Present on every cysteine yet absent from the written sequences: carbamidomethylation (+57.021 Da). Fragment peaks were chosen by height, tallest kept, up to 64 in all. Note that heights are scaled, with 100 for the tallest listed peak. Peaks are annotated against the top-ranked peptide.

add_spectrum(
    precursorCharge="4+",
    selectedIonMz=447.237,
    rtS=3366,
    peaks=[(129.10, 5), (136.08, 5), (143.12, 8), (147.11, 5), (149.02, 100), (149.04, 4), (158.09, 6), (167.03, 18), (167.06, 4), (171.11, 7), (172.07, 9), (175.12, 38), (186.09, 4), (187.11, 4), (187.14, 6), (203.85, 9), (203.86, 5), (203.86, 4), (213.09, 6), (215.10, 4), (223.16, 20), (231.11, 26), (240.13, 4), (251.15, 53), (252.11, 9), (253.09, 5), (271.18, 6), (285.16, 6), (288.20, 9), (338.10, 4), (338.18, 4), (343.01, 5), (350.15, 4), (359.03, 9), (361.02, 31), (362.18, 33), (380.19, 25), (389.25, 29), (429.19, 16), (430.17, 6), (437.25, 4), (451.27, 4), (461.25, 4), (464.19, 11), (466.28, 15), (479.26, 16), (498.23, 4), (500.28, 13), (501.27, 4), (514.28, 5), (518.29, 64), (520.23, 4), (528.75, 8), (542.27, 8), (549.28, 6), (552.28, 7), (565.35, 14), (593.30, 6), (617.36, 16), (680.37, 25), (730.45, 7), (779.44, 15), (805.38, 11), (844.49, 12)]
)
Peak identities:
175.12,y1
288.20,y2
389.25,y3
518.29,y4
617.36,y5
730.45,y6
844.49,y7
251.15,b2
380.19,b3
479.26,b4
240.13,b4++
593.30,b5
805.38,b7
528.75,b9++
158.09,y1-NH3
271.18,y2-NH3
500.28,y4-H2O
501.27,y4-NH3
362.18,b3-H2O
461.25,b4-H2O
520.23,b9-NH3++
223.16,a2
451.27,a4
213.09,PD internal
252.11,HN internal
253.09,DH internal
350.15,PDH internal
464.19,NPDH internal
Sequences that fit:
#1 HLEVNPDHNIVETLR - 99%
Elemental formula: C77H124N24O25
Monoisotopic mass: 1784.9169 Da
Share of listed intensity explained: 51%
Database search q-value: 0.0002
Residues whose order the peaks leave open: H1-L2, P6-D7

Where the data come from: Digestion protease: trypsin. Acquisition was done on Q Exactive.